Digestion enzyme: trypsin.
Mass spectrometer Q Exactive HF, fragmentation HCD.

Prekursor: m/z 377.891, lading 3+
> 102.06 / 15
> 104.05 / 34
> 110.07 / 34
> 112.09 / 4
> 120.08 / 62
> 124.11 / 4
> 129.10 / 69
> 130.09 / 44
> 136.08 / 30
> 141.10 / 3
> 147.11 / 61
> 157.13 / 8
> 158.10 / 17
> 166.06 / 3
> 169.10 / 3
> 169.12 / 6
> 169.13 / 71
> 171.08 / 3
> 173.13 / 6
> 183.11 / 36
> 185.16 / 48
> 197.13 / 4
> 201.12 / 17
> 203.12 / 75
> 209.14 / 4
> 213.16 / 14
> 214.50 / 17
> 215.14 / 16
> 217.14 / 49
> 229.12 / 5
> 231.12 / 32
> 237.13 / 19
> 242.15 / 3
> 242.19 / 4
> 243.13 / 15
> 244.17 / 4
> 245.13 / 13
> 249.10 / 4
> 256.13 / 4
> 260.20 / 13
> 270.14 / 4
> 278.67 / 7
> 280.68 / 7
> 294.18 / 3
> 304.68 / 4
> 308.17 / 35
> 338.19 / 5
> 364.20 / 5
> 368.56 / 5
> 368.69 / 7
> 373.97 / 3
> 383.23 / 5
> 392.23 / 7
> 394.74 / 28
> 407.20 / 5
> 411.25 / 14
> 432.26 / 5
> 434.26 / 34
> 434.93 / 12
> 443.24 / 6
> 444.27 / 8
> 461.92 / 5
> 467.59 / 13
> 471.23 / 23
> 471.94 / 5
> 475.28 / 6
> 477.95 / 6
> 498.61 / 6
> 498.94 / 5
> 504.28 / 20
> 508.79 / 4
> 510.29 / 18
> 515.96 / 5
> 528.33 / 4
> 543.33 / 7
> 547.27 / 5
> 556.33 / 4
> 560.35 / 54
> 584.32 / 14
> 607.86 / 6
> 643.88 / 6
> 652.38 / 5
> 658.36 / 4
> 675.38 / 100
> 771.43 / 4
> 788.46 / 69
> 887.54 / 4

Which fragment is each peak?
675.38 = y6, 788.46 = y7, 129.10 = y1-H2O, 147.11 = y1, 560.35 = y5, 217.14 = a2, 130.09 = y1-NH3, 104.05 = immonium M, 394.74 = y7++, 245.13 = b2, 260.20 = y2, 444.27 = y8++, 280.68 = y5++, 338.19 = y6++, 658.36 = y6-NH3, 771.43 = y7-NH3, 112.09 = immonium R-NH3, 887.54 = y8, 242.19 = y2-H2O

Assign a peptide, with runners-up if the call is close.
#1 IMVLDSGRLK | firm

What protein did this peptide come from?
ATP-binding cassette sub-family C member 4 (Abcc4, E9Q236), residues 1244 to 1253.